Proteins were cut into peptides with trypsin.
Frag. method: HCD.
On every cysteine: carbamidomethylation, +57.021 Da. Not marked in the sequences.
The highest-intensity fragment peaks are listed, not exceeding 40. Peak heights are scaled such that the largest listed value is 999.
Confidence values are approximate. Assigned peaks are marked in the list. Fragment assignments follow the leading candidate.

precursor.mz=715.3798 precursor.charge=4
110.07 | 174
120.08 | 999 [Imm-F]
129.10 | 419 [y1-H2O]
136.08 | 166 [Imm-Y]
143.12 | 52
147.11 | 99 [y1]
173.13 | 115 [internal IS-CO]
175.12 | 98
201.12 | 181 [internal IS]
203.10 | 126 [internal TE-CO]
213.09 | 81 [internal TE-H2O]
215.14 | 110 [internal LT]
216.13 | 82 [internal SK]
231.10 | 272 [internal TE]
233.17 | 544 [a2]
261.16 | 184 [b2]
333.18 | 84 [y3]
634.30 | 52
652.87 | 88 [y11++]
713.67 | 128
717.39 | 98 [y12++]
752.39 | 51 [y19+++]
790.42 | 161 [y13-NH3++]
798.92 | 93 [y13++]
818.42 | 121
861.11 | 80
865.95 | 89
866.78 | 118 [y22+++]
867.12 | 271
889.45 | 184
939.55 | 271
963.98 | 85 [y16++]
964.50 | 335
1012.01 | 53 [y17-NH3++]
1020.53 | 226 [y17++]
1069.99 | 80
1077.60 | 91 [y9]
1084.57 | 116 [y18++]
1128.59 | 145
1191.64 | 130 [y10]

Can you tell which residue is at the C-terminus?
Lysine, written K.

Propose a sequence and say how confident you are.
FLTEISKLTNDYELNITNRLFGEK
Confidence: almost certain

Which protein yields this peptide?
Serpin B13 (SERPINB13, Q9UIV8), residues 89 to 112.